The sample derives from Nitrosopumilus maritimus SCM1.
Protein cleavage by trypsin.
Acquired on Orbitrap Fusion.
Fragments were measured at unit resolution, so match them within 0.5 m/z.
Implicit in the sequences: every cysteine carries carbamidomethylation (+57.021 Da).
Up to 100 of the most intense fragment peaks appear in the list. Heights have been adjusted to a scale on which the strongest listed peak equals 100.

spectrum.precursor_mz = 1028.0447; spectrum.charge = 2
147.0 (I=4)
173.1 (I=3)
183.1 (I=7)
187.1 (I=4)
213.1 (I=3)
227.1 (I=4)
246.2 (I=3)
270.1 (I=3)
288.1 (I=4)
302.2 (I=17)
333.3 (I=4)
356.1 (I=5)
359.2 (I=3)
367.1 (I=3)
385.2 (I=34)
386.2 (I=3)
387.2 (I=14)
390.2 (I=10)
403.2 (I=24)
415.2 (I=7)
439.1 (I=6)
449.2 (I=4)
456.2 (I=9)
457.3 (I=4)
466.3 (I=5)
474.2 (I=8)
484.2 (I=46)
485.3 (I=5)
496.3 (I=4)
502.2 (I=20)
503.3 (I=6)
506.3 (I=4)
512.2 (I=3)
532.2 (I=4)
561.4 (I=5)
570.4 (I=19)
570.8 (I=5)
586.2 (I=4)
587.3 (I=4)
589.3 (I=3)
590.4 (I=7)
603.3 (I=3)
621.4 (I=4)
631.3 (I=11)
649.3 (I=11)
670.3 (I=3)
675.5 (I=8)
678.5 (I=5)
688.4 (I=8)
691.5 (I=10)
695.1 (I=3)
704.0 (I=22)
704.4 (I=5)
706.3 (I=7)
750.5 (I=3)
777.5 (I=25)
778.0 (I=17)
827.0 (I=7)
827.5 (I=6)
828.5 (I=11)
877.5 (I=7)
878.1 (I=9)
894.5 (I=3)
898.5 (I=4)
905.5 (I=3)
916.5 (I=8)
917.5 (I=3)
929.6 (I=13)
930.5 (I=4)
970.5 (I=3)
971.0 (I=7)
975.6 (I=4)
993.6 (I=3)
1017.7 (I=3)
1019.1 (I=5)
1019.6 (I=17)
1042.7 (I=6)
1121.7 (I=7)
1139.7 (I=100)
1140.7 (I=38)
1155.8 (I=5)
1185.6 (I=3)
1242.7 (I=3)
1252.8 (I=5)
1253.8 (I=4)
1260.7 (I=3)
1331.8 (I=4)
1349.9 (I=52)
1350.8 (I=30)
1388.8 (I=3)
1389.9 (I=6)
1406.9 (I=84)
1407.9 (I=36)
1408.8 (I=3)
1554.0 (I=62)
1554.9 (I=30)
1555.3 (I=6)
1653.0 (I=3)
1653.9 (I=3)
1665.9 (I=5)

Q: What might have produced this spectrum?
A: DGETVFGPIPLTHTSLGSVK (prob. 0.99)

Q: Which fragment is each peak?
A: 147.0 -> y1, 246.2 -> y2, 333.3 -> y3, 390.2 -> y4, 590.4 -> y6, 691.5 -> y7, 828.5 -> y8, 929.6 -> y9, 1042.7 -> y10, 1139.7 -> y11, 570.4 -> y11^2, 1252.8 -> y12, 1349.9 -> y13, 675.5 -> y13^2, 1406.9 -> y14, 704.0 -> y14^2, 1554.0 -> y15, 1653.0 -> y16, 877.5 -> y17^2, 173.1 -> b2, 302.2 -> b3, 403.2 -> b4, 502.2 -> b5, 649.3 -> b6, 706.3 -> b7, 916.5 -> b9, 1665.9 -> b16, 1121.7 -> y11-H2O, 1331.8 -> y13-H2O, 1388.8 -> y14-H2O, 1389.9 -> y14-NH3, 385.2 -> b4-H2O, 484.2 -> b5-H2O, 631.3 -> b6-H2O, 688.4 -> b7-H2O, 898.5 -> b9-H2O, 474.2 -> a5, 621.4 -> a6, 678.5 -> a7, 1019.1 -> p-H2O^2, 917.5 -> b9 iso1, 930.5 -> y9 iso1, 1140.7 -> y11 iso1, 1253.8 -> y12 iso1, 1350.8 -> y13 iso1, 1407.9 -> y14 iso1, 1554.9 -> y15 iso1, 1653.9 -> y16 iso1

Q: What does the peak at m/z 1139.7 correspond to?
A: Identity of m/z 1139.7: y11 - the last 11 residues (PLTHTSLGSVK), charge 1+.

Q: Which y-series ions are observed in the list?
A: y1, y2, y3, y4, y6, y7, y8, y9, y10, y11, y12, y13, y14, y15, y16 and y17.